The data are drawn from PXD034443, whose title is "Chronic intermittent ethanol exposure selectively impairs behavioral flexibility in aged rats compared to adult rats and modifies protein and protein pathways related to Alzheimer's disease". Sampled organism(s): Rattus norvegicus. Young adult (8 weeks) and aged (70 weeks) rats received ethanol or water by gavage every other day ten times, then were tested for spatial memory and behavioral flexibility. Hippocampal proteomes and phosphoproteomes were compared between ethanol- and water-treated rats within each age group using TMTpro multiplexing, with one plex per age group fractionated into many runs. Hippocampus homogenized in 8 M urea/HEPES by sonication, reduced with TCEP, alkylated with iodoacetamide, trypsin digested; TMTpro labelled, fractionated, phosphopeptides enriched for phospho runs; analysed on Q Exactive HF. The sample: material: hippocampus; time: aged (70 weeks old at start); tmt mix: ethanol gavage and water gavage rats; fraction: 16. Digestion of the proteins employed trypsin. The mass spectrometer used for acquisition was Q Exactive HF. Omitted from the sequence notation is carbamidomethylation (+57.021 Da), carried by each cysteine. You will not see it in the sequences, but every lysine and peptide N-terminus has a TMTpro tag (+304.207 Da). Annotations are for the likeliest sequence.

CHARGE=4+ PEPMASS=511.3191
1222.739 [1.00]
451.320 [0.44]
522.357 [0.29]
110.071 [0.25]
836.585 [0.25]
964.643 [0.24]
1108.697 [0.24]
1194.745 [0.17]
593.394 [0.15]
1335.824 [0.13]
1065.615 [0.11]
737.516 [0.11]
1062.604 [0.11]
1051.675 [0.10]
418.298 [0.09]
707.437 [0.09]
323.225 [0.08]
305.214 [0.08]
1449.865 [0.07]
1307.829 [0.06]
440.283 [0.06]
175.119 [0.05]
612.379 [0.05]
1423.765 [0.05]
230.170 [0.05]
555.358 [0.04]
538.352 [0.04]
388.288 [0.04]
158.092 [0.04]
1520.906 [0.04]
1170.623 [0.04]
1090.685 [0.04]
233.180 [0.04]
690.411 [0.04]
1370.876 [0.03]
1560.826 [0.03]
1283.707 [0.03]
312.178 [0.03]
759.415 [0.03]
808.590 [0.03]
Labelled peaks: [(451.320, "y1"), (522.357, "y2"), (593.394, "y3"), (707.437, "y4"), (737.516, "b1"), (836.585, "b2"), (964.643, "b3"), (1051.675, "b4"), (1108.697, "b5"), (1222.739, "b6"), (1335.824, "b7"), (1449.865, "b8"), (1520.906, "b9"), (690.411, "y4-NH3"), (1090.685, "b5-H2O"), (808.590, "a2"), (1194.745, "a6"), (1307.829, "a7"), (305.214, "whole tag")]
ID: KVQSGNINAAK (prob. 0.99)
PTMs: only the fixed ones; Molecular formula: C71[13C]21H159N19[15N]6O25; Error: +0.4 ppm; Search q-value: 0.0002; Precursor neutral mass: 2041.247 Da; Stretches of unproven order: none